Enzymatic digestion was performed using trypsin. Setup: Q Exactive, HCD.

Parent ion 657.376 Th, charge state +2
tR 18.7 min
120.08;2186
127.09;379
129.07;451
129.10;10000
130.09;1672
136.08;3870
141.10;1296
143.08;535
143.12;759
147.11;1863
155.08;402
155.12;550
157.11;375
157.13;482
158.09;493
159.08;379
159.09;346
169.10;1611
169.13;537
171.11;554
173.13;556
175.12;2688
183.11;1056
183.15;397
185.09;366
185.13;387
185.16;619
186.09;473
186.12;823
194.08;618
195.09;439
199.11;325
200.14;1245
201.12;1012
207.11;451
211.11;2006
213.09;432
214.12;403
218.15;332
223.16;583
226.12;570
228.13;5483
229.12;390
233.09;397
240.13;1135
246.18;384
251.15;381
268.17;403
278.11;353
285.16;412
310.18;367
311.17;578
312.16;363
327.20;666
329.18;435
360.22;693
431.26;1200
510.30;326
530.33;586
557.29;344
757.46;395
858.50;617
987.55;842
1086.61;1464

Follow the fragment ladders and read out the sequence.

The 2+ precursor at m/z 657.376 corresponds to a neutral mass of 1312.737 Da.

y ladder, starting at 19.018 for water plus a proton, read from the C-terminus:
y1 147.11: +128.09 = K
y2 246.18: +99.07 = V
y3 360.22: +114.04 = N
y4 431.26: +71.04 = A
y5 530.33: +99.07 = V
y7 757.46: +227.13 = tentatively A + R, or L/I + N, or Q + V, order unknown
y8 858.50: +101.04 = T
y9 987.55: +129.05 = E
y10 1086.61: +99.06 = V
Intact peptide (MH+) less the final y ion: 227.13 = tentatively A + R, or L/I + N, or Q + V, order unknown

b series read N-terminus first; origin at a proton (1.007):
b2 228.13: +227.12 = tentatively A + R, or L/I + N, or Q + V, order unknown
b3 327.20: +99.07 = V
b5 557.29: +230.09 = tentatively E + T, or M + V, order unknown

The steps fix [227.12 Da]VET[227.13 Da]VANVK, where a mass stands for residues that they leave open.

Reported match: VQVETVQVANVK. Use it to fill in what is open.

227.12 Da is VQ, whose residues add up to 227.127.
227.13 Da is VQ, whose residues add up to 227.127.
Calculated mass 1312.735 Da; observed 1312.737 Da.

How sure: 99%
Marked peaks:
ion	m/z
y1-H2O	129.10
y1-NH3	130.09
y1	147.11
a2	200.14
b2-NH3	211.11
b2	228.13
y2	246.18
int. VAN	285.16
b3-NH3	310.18
int. TVQ-H2O	311.17
b3	327.20
int. TVQ	329.18
y3	360.22
y4	431.26
y5	530.33
b5	557.29
y7	757.46
y8	858.50
y9	987.55
y10	1086.61